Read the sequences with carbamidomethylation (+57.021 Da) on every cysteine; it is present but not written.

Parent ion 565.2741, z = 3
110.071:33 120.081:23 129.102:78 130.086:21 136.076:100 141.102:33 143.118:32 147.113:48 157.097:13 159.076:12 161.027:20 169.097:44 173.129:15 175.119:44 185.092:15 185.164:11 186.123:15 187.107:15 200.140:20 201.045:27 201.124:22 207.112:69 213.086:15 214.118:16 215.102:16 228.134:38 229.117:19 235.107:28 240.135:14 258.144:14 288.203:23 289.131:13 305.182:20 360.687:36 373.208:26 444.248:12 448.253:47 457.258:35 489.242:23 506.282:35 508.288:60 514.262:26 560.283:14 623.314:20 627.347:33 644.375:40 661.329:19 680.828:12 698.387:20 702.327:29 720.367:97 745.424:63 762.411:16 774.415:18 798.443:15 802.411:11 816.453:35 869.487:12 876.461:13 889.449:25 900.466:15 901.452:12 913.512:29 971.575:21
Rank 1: AYVEENVDLCKPEK, 99%
Calculated mass: 1692.8029 Da
Bond coverage: 7 of 13
Protein: Dolichol-phosphate mannosyltransferase subunit 1 (GEV33_010239, A0A8J6HF66)
Protein positions: 53-66
Taxon: Tenebrio molitor
Measured neutral mass: 1692.800 Da
Peak assignments: immonium Y (136.076), y1-H2O (129.102), a2 (207.112), y1 (147.113), b2 (235.107), y3 (373.208), y7 (889.449), y1-NH3 (130.086), y5 (661.329), y6 (774.415), y3^2 (187.107), y2-H2O (258.144), y11^2 (680.828)

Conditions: Taxonomy: Tenebrio molitor. The protease here was trypsin. Instrument: Q Exactive HF (fragmentation by HCD).